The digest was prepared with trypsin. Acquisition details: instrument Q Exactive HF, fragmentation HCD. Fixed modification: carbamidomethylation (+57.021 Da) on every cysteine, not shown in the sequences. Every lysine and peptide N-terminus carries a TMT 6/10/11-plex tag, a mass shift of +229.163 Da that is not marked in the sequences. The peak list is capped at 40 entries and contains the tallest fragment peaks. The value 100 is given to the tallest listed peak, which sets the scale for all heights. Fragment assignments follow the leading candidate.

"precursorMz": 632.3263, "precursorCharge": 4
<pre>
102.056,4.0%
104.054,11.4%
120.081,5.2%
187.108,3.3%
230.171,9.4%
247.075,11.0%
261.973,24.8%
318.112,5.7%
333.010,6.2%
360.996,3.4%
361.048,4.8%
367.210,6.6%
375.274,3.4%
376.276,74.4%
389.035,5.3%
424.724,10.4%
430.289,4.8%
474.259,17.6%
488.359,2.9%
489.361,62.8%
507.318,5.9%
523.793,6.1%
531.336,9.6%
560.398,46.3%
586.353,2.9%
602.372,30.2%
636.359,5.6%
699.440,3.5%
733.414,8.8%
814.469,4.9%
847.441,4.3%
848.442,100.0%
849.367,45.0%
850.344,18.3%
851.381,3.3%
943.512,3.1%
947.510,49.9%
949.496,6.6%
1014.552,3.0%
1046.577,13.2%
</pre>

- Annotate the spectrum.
  y1 +K 376.276
y2 +M 507.318
y3 +E 636.359
b3 +WLG 586.353
b4 +L 699.440
b5 +D 814.469
b6 +E 943.512
b7 +A 1014.552
E immonium 102.056
M immonium 104.054
F immonium 120.081
tag ion 230.171

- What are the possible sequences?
  WLGLDEACQLAQFEEMK
Match confidence: 99%
Not ruled out: none in contention

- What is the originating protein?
  Bis(5'-nucleosyl)-tetraphosphatase [asymmetrical] (Nudt2, Q6PEC0), residues 116 to 132.

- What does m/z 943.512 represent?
  Peak m/z 943.512 -> b6: the first 6 residues (WLGLDE), charge 1+.

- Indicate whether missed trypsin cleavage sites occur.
  No.

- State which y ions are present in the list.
  y1, y2 and y3.